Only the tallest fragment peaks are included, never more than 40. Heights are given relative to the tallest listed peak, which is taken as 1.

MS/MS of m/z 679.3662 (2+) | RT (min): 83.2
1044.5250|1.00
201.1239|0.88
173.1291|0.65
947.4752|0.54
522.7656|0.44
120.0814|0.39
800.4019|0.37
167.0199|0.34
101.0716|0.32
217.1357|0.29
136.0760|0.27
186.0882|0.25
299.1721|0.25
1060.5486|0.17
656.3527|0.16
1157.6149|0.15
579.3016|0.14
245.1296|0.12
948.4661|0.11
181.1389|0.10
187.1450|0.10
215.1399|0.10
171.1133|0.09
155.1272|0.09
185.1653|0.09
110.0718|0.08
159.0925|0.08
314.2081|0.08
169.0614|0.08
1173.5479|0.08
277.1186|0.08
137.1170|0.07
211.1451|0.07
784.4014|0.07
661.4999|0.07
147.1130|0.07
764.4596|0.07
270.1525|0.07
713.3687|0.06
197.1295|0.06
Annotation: 1044.5250 [y8] | 201.1239 [b2] | 173.1291 [a2] | 947.4752 [y7] | 522.7656 [y8++] | 120.0814 [Imm-F] | 800.4019 [y6] | 101.0716 [Imm-Q] | 217.1357 [int. PF-CO] | 1157.6149 [y9] | 579.3016 [y9++] | 245.1296 [int. PF] | 181.1389 [y1] | 314.2081 [b3] | 277.1186 [int. EF] | 211.1451 [int. LP] | 713.3687 [y5]
Putative peptide: TVLPFSQEFQR(+6.02)
Confidence: secure
Modified residues: a heavy SILAC label on R11
Elemental formula: C56[13C]6H94N16O18
Calculated monoisotopic mass: 1356.7133 Da
Backbone bonds with an ion: 6 of 10
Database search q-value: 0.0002
Taxon: Homo sapiens
Measured neutral mass: 1356.718 Da
Order taken from the database: T1-V2, Q7-Q10

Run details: Taxon: Homo sapiens. Sample conditions: strain: SNU-16; material: cells; health: stomach cancer; fraction: fraction 6. Digestion enzyme: trypsin. Setup: Q Exactive, HCD.